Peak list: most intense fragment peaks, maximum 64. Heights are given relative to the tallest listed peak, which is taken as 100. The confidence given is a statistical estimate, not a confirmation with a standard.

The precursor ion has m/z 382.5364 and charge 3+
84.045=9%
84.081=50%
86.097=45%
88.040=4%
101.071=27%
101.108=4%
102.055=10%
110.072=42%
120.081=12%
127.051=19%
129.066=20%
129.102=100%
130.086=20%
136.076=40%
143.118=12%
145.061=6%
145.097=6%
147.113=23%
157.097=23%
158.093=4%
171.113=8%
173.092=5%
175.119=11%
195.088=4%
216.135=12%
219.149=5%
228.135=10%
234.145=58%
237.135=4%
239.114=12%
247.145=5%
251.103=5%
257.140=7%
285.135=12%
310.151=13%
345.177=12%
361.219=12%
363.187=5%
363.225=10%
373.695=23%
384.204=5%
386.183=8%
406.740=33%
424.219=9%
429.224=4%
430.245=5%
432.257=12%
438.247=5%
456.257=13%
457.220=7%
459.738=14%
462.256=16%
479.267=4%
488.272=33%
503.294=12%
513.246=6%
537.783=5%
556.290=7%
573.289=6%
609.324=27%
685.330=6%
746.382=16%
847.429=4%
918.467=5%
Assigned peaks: 84.045 is imm(E-H2O); 84.081 is imm(K-NH3); 101.071 is a2; 101.108 is imm(K); 102.055 is imm(E); 110.072 is imm(H); 120.081 is imm(F); 129.066 is b2; 129.102 is y1-H2O; 130.086 is y1-NH3; 147.113 is y1; 173.092 is y3-H2O++; 216.135 is y2-H2O; 228.135 is b3; 234.145 is y2; 310.151 is internal ATH; 345.177 is y3-H2O; 363.187 is y3; 373.695 is y6++; 384.204 is internal HFV; 386.183 is internal THF; 424.219 is y7++; 457.220 is internal ATHF; 459.738 is y8++; 462.256 is y4; 513.246 is internal HFVE; 537.783 is y10++; 609.324 is y5; 746.382 is y6; 847.429 is y7; 918.467 is y8
Top hit: AGVATHFVESK
Estimated confidence: near certain, 99%
Other contenders: none in contention
Mods: none; Precursor error: -0.3 ppm; Share of listed intensity explained: 59%; Cleavages seen: 10 of 10; Order not fixed by the main ion series: none

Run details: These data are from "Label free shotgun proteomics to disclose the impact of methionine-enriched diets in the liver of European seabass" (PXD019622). organism=Dicentrarchus labrax. The sample: material: liver; time: 85 days of feeding. The proteins were cleaved with trypsin. Acquired on Q Exactive.